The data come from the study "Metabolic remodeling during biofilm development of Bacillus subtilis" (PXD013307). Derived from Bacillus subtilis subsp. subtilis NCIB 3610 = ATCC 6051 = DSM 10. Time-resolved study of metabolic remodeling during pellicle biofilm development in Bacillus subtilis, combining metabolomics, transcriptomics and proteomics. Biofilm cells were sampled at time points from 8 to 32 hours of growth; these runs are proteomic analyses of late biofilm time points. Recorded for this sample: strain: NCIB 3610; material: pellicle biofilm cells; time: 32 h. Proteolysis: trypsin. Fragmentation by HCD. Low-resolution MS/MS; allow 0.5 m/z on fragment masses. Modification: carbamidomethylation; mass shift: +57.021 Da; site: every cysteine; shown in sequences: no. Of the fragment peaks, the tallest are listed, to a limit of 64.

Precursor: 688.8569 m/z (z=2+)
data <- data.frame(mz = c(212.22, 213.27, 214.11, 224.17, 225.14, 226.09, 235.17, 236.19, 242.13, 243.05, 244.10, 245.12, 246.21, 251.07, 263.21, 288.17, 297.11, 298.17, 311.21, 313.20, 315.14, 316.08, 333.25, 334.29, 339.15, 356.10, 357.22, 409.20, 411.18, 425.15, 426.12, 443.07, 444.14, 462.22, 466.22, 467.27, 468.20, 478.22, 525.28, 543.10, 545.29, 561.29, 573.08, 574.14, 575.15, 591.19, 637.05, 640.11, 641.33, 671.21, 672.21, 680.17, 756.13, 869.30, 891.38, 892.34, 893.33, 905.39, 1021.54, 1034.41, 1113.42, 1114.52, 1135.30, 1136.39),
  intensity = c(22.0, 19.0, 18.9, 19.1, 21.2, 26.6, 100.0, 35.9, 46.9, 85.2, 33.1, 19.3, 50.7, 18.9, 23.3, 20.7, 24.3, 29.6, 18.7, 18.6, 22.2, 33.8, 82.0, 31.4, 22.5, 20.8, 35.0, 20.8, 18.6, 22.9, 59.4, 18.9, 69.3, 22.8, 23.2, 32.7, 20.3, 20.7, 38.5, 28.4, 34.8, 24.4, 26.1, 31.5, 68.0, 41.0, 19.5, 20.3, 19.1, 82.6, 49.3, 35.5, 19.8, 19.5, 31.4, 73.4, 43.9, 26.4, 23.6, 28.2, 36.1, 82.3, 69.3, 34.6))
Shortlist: {"KLTESNIEEWK": 0.99}
Mods: none
Chemical formula: C61H97N15O21
Calculated monoisotopic mass: 1375.6983 Da
Error: +0.7 ppm
Intensity explained: 20%
Cleavages seen: 6 of 10
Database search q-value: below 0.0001
Protein match: HTH-type transcriptional regulator SlrR (slrR, P71049)
Species: Bacillus subtilis
Precursor neutral mass: 1375.699 Da
Residues the ladder does not order: K1-L2, S5-I7, W10-K11
Fragment ions:
333.25 y_2+
462.22 y_3+
591.19 y_4+
905.39 y_7+
1034.41 y_8+
1135.30 y_9+
242.13 b_2+
224.17 b_2-H2O+
225.14 b_2-NH3+
315.14 a_3+ or y_2-H2O+
680.17 precursor-H2O++
1136.39 y_9+ M+1